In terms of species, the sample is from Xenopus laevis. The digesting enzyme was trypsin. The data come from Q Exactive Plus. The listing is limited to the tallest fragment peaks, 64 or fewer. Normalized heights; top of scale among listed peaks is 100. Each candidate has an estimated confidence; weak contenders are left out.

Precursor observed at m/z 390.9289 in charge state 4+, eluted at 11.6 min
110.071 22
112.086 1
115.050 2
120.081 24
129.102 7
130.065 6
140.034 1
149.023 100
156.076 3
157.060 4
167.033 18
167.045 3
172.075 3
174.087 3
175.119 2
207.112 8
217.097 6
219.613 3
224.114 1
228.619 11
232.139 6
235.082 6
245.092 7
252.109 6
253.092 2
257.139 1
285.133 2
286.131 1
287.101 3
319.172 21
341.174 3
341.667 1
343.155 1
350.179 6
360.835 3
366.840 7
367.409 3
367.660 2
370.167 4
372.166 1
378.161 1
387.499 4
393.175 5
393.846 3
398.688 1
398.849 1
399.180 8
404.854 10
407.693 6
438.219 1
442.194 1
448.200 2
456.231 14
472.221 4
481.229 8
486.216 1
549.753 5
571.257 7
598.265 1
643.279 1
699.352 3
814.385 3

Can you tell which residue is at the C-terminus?
Arginine (R)

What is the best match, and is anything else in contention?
{"NSFNHFDKDHSGR": "99%"}

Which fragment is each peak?
  110.071 immonium H
  112.086 immonium R-NH3
  120.081 immonium F
  174.087 a(2)
  175.119 y(1)
  219.613 y(4)-H2O 2+
  224.114 int(NH-CO)
  228.619 y(4) 2+
  232.139 y(2)
  252.109 int(NH)
  253.092 int(DH)
  257.139 int(HF-CO)
  285.133 int(HF)
  286.131 y(5) 2+
  319.172 y(3)
  341.174 y(6)-H2O 2+
  341.667 y(6)-NH3 2+
  350.179 y(6) 2+
  366.840 y(9) 3+
  398.688 y(7)-H2O 2+
  399.180 y(7)-NH3 2+
  404.854 y(10) 3+
  407.693 y(7) 2+
  438.219 y(4)-H2O
  456.231 y(4)
  472.221 y(8)-H2O 2+
  481.229 y(8) 2+
  549.753 y(9) 2+
  571.257 y(5)
  598.265 y(10)-NH3 2+
  699.352 y(6)
  814.385 y(7)